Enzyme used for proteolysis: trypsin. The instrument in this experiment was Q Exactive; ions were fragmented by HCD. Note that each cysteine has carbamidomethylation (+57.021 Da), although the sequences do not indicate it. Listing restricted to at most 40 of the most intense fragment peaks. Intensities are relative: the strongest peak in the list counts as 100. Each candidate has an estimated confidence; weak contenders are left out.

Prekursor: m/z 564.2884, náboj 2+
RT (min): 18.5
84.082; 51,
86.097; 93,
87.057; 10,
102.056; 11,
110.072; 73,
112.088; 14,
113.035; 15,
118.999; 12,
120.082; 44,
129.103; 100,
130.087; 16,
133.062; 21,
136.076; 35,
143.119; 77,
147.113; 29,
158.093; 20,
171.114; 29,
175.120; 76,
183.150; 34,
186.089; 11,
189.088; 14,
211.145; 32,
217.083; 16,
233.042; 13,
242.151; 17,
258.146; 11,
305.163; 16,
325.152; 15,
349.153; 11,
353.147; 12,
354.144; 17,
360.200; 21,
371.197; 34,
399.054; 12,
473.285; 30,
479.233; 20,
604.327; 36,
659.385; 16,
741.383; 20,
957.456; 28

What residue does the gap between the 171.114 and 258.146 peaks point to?
The two peaks differ by 87.032; this matches serine (S), residue mass 87.032.

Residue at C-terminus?
Arginine (R)

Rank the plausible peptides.
AVSEHMIGQR
Match confidence: 99%
Next best: none in contention

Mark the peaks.
imm. L/I	86.097
imm. E	102.056
imm. H	110.072
imm. R-NH3	112.088
a(2)	143.119
y(1)-NH3	158.093
b(2)	171.114
y(1)	175.120
internal-GQ	186.089
internal-SE-CO	189.088
internal-SE	217.083
b(3)	258.146
internal-SEH	354.144
y(3)	360.200
y(6)++	371.197
y(4)	473.285
y(8)++	479.233
y(5)	604.327
y(6)	741.383
y(8)	957.456

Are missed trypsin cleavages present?
Missed cleavages: none.

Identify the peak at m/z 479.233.
The peak at m/z 479.233 is assigned to y(8)++, which represents the last 8 residues (SEHMIGQR), charge 2+.

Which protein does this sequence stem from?
Strongly similar to 3-oxoacyl-[acyl-carrier protein] reductase (FabG, Q1Q261, Kuenenia stuttgartiensis), residues 117 to 126.

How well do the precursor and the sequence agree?
By calculation the m/z is 564.2849, which means an error of +6.1 ppm.